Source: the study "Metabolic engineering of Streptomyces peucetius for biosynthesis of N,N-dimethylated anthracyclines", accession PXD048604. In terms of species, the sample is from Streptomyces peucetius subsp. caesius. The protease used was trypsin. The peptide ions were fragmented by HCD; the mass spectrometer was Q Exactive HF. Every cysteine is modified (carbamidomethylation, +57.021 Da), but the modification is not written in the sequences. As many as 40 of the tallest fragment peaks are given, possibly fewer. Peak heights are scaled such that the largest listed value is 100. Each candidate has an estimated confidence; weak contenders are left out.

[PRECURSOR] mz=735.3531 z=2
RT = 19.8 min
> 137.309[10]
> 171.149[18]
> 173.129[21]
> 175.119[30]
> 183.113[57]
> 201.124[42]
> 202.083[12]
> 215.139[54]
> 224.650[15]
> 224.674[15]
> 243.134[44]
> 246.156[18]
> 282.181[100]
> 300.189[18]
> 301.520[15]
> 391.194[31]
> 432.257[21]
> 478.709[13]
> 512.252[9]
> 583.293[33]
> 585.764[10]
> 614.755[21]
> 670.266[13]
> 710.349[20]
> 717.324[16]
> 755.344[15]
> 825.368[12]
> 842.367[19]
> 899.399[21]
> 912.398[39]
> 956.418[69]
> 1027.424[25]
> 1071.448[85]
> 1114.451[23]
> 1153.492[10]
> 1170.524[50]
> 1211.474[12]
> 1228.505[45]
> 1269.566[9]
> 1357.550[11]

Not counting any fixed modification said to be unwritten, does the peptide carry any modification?
No, none to report.

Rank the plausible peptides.
VTVVDGGSGDAHEAR - very high, 99%

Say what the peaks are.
{"173.129": "a2", "175.119": "y1", "183.113": "b2-H2O", "201.124": "b2", "202.083": "int(GGS)", "246.156": "y2", "282.181": "b3-H2O", "300.189": "b3", "478.709": "y10 2+", "512.252": "y4", "583.293": "y5", "585.764": "y12 2+", "755.344": "y7", "842.367": "y8", "899.399": "y9", "956.418": "y10", "1071.448": "y11", "1153.492": "y12-NH3", "1170.524": "y12", "1269.566": "y13"}

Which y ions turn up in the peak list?
y1, y2, y4, y5, y7, y8, y9, y10, y11, y12 and y13.